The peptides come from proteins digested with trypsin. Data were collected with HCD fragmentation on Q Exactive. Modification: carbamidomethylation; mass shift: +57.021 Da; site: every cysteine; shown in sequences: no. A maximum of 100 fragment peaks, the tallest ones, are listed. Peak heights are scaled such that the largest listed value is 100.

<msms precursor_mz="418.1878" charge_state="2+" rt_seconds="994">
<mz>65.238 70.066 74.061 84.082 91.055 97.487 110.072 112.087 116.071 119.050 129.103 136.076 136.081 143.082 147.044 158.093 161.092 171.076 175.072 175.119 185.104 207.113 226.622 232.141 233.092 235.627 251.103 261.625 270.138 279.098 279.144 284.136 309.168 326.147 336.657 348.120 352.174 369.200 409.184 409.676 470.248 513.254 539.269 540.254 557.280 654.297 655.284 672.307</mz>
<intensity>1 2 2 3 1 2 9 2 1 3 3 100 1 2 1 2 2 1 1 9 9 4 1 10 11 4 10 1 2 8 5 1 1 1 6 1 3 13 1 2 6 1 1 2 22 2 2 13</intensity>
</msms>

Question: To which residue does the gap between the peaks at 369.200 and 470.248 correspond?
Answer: The difference is 101.048, which corresponds to threonine (T), residue mass 101.048.

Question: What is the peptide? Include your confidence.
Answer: YDSTHGR
P(correct): 99%

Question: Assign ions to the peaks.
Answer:
74.061	T immonium
110.072	H immonium
112.087	R-NH3 immonium
136.076	Y immonium
158.093	y1-NH3
175.119	y1
226.622	y4-H2O++
232.141	y2
235.627	y4++
251.103	a2
270.138	y5-H2O++
279.098	b2
279.144	y5++
326.147	internal-STH
336.657	y6++
348.120	b3-H2O
352.174	y3-NH3
369.200	y3
409.184	precursor-H2O++
409.676	precursor-NH3++
470.248	y4
539.269	y5-H2O
540.254	y5-NH3
557.280	y5
654.297	y6-H2O
655.284	y6-NH3
672.307	y6

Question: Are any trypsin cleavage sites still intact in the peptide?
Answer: Count: 0.

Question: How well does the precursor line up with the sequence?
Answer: Error -1.2 ppm vs. calculated m/z 418.1883.

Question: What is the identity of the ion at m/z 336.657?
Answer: The peak at m/z 336.657 is the ion y6++, which here means the last 6 residues (DSTHGR), charge 2+.

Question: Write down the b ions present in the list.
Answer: b2.